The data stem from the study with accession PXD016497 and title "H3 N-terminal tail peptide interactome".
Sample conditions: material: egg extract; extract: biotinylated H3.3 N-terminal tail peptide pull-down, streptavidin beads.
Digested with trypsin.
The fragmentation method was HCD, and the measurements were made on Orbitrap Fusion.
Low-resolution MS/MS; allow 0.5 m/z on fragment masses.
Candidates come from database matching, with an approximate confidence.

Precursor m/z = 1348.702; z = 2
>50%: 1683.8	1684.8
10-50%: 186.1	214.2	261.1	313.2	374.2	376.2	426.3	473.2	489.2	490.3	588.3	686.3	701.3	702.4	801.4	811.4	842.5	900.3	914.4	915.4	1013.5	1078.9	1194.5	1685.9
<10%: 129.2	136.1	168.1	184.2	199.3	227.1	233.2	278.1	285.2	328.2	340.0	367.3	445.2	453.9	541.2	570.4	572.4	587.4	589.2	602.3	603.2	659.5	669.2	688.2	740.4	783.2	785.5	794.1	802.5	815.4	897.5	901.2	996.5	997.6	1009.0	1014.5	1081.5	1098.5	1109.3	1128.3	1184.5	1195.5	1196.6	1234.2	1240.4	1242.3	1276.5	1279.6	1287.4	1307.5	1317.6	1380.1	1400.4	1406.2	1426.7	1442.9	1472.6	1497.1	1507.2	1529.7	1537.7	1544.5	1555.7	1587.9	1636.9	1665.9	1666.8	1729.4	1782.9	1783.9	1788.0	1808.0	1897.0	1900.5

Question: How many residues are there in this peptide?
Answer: Length: 26 residues.

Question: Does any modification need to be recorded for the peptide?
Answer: Nope.

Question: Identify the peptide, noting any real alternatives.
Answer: NVVIDPYLVPGGGASEMSVAHILTEK (confidence 0.99)

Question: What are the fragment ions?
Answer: 490.3 y4; 603.2 y5; 740.4 y6; 811.4 y7; 997.6 y9; 1472.6 y14; 1529.7 y15; 1683.8 y17; 842.5 y17^2+; 1782.9 y18; 1078.9 y21^2+; 1242.3 y24^2+; 214.2 b2; 313.2 b3; 426.3 b4; 541.2 b5; 801.4 b7; 914.4 b8; 1013.5 b9; 473.2 y4-NH3; 1665.9 y17-H2O; 897.5 b8-NH3; 996.5 b9-NH3; 186.1 a2; 285.2 a3; 136.1 Imm-Y; 802.5 b7 isotope; 1014.5 b9 isotope; 1684.8 y17 isotope; 1783.9 y18 isotope